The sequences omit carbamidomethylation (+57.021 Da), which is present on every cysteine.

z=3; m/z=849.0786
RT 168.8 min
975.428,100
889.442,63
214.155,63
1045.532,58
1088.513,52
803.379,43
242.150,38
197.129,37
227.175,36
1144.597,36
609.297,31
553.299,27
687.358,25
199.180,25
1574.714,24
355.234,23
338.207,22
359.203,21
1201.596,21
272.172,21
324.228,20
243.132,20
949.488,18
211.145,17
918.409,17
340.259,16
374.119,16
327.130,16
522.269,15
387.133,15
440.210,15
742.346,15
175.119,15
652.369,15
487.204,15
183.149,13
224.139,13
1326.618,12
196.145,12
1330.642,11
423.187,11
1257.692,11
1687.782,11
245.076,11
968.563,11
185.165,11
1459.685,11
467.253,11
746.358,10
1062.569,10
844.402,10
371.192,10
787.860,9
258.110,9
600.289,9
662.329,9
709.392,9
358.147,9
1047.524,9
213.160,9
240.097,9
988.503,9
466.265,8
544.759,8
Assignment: QLLEQM(ox)VIDEELLGDGHSYSPR
Match confidence: 99%
Mods: oxidation on M6
Molecular formula: C109H173N29O39S
Theoretical neutral mass: 2544.2166 Da
Precursor error: -1.0 ppm
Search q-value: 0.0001
Observed mass: 2544.214 Da
Order taken from the database: Q1-L2, E4-V7
Ion assignments:
975.428,100 y9
889.442,63 ?
214.155,63 a2
1045.532,58 ?
1088.513,52 y10
803.379,43 y7
242.150,38 b2
197.129,37 ?
227.175,36 int. LL
1144.597,36 ?
609.297,31 y5
553.299,27 ?
687.358,25 ?
199.180,25 int. LL-CO
1574.714,24 y14
355.234,23 b3
338.207,22 b3-NH3
359.203,21 y3
1201.596,21 y11
272.172,21 y2
324.228,20 ?
243.132,20 int. LE
949.488,18 ?
211.145,17 ?
918.409,17 y8
340.259,16 ?
374.119,16 int. DEE
327.130,16 ?
522.269,15 y4
387.133,15 ?
440.210,15 ?
742.346,15 b6-NH3
175.119,15 y1
652.369,15 ?
487.204,15 int. IDEE
183.149,13 ?
224.139,13 b2-H2O
1326.618,12 b11-H2O
196.145,12 ?
1330.642,11 y12
423.187,11 ?
1257.692,11 ?
1687.782,11 y15
245.076,11 int. DE
968.563,11 ?
185.165,11 int. VI-CO
1459.685,11 y13
467.253,11 b4-NH3
746.358,10 y6
1062.569,10 ?
844.402,10 y15^2+
371.192,10 int. LEQ
787.860,9 y14^2+
258.110,9 int. EQ
600.289,9 ?
662.329,9 ?
709.392,9 ?
358.147,9 ?
1047.524,9 ?
213.160,9 int. VI
240.097,9 int. EQ-H2O
988.503,9 ?
466.265,8 b4-H2O
544.759,8 y10^2+
Probable second peptide in the scan: NDPLLVGVPASENPFK [z=2] - b3 327.130, b5 553.299, b6 652.369, b7 709.392, y8 889.442, y10 1045.532, y11 1144.597, y12 1257.692

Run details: The sample was obtained from Taeniopygia guttata. Sample details: run type: fraction series; extract: RIPA buffer protein extract, SDS-PAGE in-gel tryptic digest. The digestion used trypsin. The instrument was Q Exactive, and the fragmentation method was HCD.